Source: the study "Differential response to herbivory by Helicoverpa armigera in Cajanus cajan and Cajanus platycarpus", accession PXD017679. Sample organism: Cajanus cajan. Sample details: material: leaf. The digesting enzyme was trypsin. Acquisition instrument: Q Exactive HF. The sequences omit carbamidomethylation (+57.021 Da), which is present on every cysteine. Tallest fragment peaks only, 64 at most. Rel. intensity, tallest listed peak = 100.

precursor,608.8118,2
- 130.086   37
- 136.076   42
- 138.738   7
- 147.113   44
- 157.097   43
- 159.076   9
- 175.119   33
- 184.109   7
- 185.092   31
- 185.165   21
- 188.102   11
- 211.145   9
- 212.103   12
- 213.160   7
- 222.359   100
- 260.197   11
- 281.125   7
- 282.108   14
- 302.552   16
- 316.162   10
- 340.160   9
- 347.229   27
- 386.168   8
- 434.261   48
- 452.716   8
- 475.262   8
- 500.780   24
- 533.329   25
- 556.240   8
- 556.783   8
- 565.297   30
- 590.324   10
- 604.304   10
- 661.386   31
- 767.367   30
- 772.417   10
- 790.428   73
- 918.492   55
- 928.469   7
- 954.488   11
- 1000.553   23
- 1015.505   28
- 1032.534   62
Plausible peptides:
- SPNQEQVSSIK [99%]
Modified residues: none
Chemical formula: C50H85N15O20
Calculated monoisotopic mass: 1215.6095 Da
Precursor mass error: -0.4 ppm
Explained intensity: 61%
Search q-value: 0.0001
From protein: C2 domain-containing protein (KK1_014952, A0A151SXJ6)
Position in protein: 269-279
Precursor neutral mass: 1215.609 Da
Fragment annotation:
- 130.086   37 [y1-NH3]
- 136.076   42 [?]
- 138.738   7 [?]
- 147.113   44 [y1]
- 157.097   43 [a2]
- 159.076   9 [?]
- 175.119   33 [?]
- 184.109   7 [PN-CO internal]
- 185.092   31 [b2]
- 185.165   21 [?]
- 188.102   11 [?]
- 211.145   9 [?]
- 212.103   12 [PN internal]
- 213.160   7 [?]
- 222.359   100 [?]
- 260.197   11 [y2]
- 281.125   7 [b3-H2O]
- 282.108   14 [b3-NH3]
- 302.552   16 [?]
- 316.162   10 [?]
- 340.160   9 [PNQ internal]
- 347.229   27 [y3]
- 386.168   8 [QEQ internal]
- 434.261   48 [y4]
- 452.716   8 [?]
- 475.262   8 [?]
- 500.780   24 [?]
- 533.329   25 [y5]
- 556.240   8 [b5]
- 556.783   8 [y10-NH3^2]
- 565.297   30 [y10^2]
- 590.324   10 [?]
- 604.304   10 [?]
- 661.386   31 [y6]
- 767.367   30 [?]
- 772.417   10 [y7-H2O]
- 790.428   73 [y7]
- 918.492   55 [y8]
- 928.469   7 [?]
- 954.488   11 [?]
- 1000.553   23 [?]
- 1015.505   28 [y9-NH3]
- 1032.534   62 [y9]